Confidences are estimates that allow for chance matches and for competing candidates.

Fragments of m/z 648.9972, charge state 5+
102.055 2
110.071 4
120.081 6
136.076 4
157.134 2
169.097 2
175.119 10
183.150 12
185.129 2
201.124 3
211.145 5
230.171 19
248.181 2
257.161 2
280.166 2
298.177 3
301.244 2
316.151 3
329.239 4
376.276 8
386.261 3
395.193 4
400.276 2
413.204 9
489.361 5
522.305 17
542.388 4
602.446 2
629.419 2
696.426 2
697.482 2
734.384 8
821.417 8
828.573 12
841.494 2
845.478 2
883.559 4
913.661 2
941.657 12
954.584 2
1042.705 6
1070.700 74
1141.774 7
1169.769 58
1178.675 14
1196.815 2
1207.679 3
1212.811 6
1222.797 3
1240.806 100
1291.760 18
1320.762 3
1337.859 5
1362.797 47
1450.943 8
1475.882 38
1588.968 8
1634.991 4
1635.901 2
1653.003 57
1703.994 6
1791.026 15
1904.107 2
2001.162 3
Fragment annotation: y1 at 175.12, y4 at 522.31, y6 at 734.38, y7 at 821.42, y8 at 1178.68, y9 at 1291.76, y10 at 1362.80, y11 at 1475.88, y12 at 1588.97, y13 at 1703.99, y14 at 1791.03, y15 at 1904.11, y16 at 2001.16, b1 at 329.24, b2 at 400.28, b4 at 828.57, b5 at 941.66, b6 at 1070.70, b7 at 1169.77, b8 at 1240.81, b9 at 1337.86, b10 at 1450.94, b12 at 1653.00, y2-NH3 at 257.16, b8-H2O at 1222.80, b12-H2O at 1634.99, a1 at 301.24, a5 at 913.66, a6 at 1042.71, a7 at 1141.77, a8 at 1212.81, internal-IA-CO at 157.13, internal-AP at 169.10, internal-PI-CO at 183.15, internal-IA at 185.13, internal-IS at 201.12, internal-PI at 211.15, internal-PIS-H2O at 280.17, internal-PIS at 298.18, internal-ISD at 316.15, internal-PISD at 413.20, internal-AK(tmt)L at 542.39, internal-AIK(tmt)S at 629.42, imm(E) at 102.06, imm(F) at 120.08, whole tag at 230.17
Suggested sequence: (tmt)-VAAK(tmt)LEVAPISDIIAIK(tmt)SPDTFVR
Probability correct: 0.99
Formula: C141[13C]12H257N32[15N]3O40
Mass error: +0.9 ppm
Intensity explained: 92%
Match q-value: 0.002
Taxon: Homo sapiens
Precursor neutral mass: 3239.950 Da

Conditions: The sample was prepared from Homo sapiens. Recorded for this sample: strain: iPSC line with NKX2-1 GFP and SFTPC tdTomato reporters; material: iPSC-derived alveolar epithelial type 2 cells; genotype: doxycycline-inducible KRAS G12D in AAVS1; extract: whole proteome; tmt mix: doxycycline vs vehicle. Enzyme: trypsin. Measured on Q Exactive HF-X. The software merged each recognised isotope cluster into one peak at charge 1.